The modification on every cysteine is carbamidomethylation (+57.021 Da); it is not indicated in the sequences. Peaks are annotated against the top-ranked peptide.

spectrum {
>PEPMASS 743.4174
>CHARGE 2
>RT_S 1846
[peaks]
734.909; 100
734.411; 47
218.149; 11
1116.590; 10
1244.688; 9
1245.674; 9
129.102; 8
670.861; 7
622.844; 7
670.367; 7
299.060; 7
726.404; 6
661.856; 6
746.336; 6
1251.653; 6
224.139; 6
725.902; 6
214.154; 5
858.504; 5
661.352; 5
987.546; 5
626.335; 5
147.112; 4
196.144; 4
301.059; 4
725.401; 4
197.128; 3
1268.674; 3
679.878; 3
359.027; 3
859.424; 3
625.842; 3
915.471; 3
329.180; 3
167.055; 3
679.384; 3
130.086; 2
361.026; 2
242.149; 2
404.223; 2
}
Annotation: 147.112 (y1), 218.149 (y2), 858.504 (y7), 987.546 (y8), 1116.590 (y9), 1244.688 (y10), 622.844 (y10++), 679.384 (y11++), 242.149 (b2), 1268.674 (b10), 670.367 (b11++), 129.102 (y1-H2O), 130.086 (y1-NH3), 329.180 (y3-H2O), 224.139 (b2-H2O), 1251.653 (b10-NH3), 625.842 (b10-H2O++), 626.335 (b10-NH3++), 661.352 (b11-H2O++), 661.856 (b11-NH3++), 214.154 (a2), 734.411 (p-H2O++), 734.909 (p-NH3++)
Interpretation: QLKEELRLEEAK (confident)
Chemical formula: C64H112N18O22
Calculated mass: 1484.8199 Da
Share of listed intensity explained: 78%
Bonds covered: 7 of 11
Source protein: Transcriptional repressor p66-alpha (GATAD2A, Q86YP4)
Protein's organism: Homo sapiens
Neutral mass: 1484.820 Da

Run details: Sample source (organism): Homo sapiens. Protease: trypsin. The fragments were produced by HCD.